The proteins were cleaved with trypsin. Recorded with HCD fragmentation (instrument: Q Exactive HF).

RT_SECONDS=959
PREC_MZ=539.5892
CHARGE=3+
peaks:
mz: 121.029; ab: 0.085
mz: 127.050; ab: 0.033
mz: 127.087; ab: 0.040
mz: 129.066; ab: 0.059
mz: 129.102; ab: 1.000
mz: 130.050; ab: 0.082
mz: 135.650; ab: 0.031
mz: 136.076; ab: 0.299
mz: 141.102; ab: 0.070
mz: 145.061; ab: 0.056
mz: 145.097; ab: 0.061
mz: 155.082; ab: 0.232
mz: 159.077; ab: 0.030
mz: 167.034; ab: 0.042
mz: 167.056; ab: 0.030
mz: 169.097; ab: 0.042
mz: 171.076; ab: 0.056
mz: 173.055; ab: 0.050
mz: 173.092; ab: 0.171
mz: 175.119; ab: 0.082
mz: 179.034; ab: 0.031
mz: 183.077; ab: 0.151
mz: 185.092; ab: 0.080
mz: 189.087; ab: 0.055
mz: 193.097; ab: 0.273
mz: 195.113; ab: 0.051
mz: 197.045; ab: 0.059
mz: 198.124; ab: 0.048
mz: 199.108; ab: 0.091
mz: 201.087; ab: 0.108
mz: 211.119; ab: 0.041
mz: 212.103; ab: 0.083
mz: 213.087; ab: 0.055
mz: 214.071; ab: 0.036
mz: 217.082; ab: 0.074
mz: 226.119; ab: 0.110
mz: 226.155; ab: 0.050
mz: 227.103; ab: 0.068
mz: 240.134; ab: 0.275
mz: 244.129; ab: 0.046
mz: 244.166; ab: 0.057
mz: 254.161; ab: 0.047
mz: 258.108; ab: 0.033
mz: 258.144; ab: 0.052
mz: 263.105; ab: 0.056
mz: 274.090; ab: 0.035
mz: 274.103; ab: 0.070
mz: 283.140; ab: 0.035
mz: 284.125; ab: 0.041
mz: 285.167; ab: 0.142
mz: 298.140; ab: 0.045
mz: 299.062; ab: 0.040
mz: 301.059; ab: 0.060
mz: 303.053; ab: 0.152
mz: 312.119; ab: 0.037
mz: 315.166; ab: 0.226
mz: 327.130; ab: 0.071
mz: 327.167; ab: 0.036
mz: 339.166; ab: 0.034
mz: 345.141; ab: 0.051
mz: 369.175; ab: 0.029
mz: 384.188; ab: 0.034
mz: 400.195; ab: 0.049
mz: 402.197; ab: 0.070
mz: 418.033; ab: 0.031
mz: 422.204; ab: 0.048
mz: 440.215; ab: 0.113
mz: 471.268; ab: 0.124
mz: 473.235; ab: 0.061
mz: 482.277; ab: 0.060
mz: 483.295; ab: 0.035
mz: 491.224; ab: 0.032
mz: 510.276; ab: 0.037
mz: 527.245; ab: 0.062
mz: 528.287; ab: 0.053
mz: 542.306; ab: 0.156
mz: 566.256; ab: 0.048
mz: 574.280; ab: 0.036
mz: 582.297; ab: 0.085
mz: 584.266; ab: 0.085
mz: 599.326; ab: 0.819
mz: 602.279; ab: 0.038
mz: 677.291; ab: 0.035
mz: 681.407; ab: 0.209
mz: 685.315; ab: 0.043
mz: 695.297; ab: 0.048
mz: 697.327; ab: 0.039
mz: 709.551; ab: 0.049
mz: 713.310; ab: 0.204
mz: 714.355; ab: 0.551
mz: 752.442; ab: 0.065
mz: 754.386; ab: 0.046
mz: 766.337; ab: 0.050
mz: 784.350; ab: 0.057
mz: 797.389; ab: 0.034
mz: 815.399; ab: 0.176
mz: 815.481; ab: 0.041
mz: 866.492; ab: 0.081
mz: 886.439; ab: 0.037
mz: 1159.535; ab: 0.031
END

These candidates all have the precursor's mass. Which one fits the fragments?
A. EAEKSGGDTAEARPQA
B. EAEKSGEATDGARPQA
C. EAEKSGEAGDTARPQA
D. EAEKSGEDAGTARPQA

B, which is EAEKSGEATDGARPQA. b and y ions matched to peaks: 6 for A, 10 for B, 8 for C and 7 for D.

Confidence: very high, 99%
Assigned peaks:
173.092: a2
183.077: b2-H2O
201.087: b2
258.108: GEA internal
274.103: SGE internal
285.167: GAR internal
298.140: y3-NH3
312.119: b3-H2O
315.166: y3
345.141: SGEA internal
400.195: DGAR internal
402.197: EKSG internal
440.215: b4-H2O
471.268: y4
527.245: b5-H2O
542.306: y5
574.280: a6
582.297: y6-NH3
584.266: b6-H2O
599.326: y6
602.279: b6
697.327: y7-NH3
713.310: b7-H2O
714.355: y7
784.350: b8-H2O
797.389: y8-H2O
815.399: y8
886.439: y9
1159.535: y12